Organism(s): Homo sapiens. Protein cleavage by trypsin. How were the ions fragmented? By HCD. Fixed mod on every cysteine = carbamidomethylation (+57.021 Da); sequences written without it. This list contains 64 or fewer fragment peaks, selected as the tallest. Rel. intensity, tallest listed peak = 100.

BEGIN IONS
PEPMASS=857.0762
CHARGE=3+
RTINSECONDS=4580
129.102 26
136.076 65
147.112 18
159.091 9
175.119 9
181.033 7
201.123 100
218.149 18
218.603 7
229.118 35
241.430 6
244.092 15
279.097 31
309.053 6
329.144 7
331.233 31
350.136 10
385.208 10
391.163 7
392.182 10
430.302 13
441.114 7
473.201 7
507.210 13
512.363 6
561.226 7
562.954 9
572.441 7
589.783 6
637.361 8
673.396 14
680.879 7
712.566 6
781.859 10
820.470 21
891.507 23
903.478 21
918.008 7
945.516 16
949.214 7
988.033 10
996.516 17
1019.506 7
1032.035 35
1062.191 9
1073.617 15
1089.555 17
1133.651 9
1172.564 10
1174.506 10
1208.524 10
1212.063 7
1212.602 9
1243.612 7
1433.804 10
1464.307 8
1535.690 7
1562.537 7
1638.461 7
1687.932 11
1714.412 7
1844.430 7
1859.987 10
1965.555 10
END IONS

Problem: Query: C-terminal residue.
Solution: It is lysine (K).

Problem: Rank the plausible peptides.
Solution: DLYDAGEGRWGTDELAFNEVLAK
Match probability: 0.99
Other possibilities: none found

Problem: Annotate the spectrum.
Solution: 147.112 (y1) | 218.149 (y2) | 331.233 (y3) | 430.302 (y4) | 673.396 (y6) | 820.470 (y7) | 891.507 (y8) | 903.478 (y16++) | 229.118 (b2) | 392.182 (b3) | 507.210 (b4) | 1212.063 (b22++) | 129.102 (y1-H2O) | 201.123 (a2) | 244.092 (internal NE) | 279.097 (internal YD) | 350.136 (internal YDA) | 391.163 (internal FNE) | 136.076 (imm Y) | 159.091 (imm W)

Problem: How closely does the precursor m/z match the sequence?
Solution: A theoretical m/z of 857.0784 puts the error at -2.5 ppm.

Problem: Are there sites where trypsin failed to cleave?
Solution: Uncut after R9; total 1.